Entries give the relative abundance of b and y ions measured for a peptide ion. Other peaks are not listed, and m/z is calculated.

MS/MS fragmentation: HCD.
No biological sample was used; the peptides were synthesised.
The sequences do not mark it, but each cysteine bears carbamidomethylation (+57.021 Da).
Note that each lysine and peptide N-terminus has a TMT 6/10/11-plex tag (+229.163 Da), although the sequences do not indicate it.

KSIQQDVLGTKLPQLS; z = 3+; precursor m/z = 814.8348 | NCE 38
```text
219.134	10 y2
294.218	20 b1^2
337.734	50 b2^2
394.276	70 b3^2
444.245	70 y4
458.305	120 b4^2
522.334	70 b5^2
557.329	10 y5
579.848	1000 b6^2
587.428	40 b1
629.382	460 b7^2
674.460	30 b2
685.924	90 b8^2
764.959	20 b10^2
787.544	30 b3
914.587	30 y6
915.603	30 b4
943.588	70 b11^2
1000.130	40 b12^2
1015.635	20 y7
1043.661	10 b5
1072.656	70 y8
1158.688	60 b6
1185.740	40 y9
1257.757	10 b7
1284.809	10 y10
1370.841	20 b8
```

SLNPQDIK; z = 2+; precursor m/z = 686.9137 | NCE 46
```text
317.202	1000 b1
376.276	480 y1
430.286	420 b2
489.360	550 y2
544.329	500 b3
604.387	150 y3
641.382	30 b4
732.445	50 y4
769.441	40 b5
829.498	180 y5
884.468	130 b6
943.541	20 y6
```

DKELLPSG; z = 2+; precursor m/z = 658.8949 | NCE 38
```text
163.071	30 y2
260.124	590 y3
345.197	80 b1
373.208	40 y4
472.794	1000 b4^2
529.337	780 b5^2
577.863	40 b6^2
621.379	30 b7^2
702.455	20 b2
831.498	110 b3
944.582	130 b4
972.593	10 y7
1057.666	100 b5
```

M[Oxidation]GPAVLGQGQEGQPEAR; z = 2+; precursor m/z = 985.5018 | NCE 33
```text
175.119	480 y1
246.156	1000 y2
375.199	30 y3
377.206	660 b1
434.227	270 b2
472.251	790 y4
531.280	20 b3
600.310	70 y5
602.317	170 b4
635.313	20 y12^2
657.331	690 y6
701.385	370 b5
768.892	30 y15^2
786.374	90 y7
797.403	40 y16^2
814.469	230 b6
871.491	60 b7
914.433	50 y8
971.454	260 y9
999.549	90 b8
1056.571	20 b9
1099.513	70 y10
1156.534	450 y11
1184.630	20 b10
1269.618	360 y12
1313.672	50 b11
1368.687	90 y13
1370.694	10 b12
1439.724	20 y14
1498.752	60 b13
1536.776	90 y15
1593.798	170 y16
```